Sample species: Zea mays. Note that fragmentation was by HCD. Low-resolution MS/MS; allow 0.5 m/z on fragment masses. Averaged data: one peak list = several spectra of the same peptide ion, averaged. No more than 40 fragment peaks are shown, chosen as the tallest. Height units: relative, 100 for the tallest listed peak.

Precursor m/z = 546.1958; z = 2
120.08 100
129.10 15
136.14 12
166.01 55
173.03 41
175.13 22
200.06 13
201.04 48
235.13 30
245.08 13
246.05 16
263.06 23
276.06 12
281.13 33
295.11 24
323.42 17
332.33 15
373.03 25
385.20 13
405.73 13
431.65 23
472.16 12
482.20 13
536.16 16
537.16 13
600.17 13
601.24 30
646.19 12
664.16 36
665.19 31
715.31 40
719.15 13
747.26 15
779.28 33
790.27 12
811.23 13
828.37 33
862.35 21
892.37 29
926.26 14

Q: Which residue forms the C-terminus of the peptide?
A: F, phenylalanine.

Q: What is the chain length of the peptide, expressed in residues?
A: It has 9 residues.

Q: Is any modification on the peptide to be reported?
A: Yes, the peptide carries oxidation on M1, oxidation on M4 and oxidation on M7.

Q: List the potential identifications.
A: {"M(+15.99)PQM(+15.99)SGM(+15.99)DF": 0.99}

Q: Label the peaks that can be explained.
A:
- 166.01: y1+
- 281.13: y2+
- 719.15: y6+
- 245.08: b2+
- 373.03: b3+
- 664.16: b6+
- 811.23: b7+
- 926.26: b8+
- 263.06: y2-H2O+
- 646.19: b6-H2O+
- 120.08: immonium F

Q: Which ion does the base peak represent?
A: Identity of m/z 120.08: immonium F - the immonium ion of phenylalanine.

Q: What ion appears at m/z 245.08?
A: That's b2+ at m/z 245.08, in other words the first 2 residues (MP), charge 1+.

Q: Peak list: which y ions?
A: y1, y2 and y6.

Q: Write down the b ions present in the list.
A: b2, b3, b6, b7 and b8.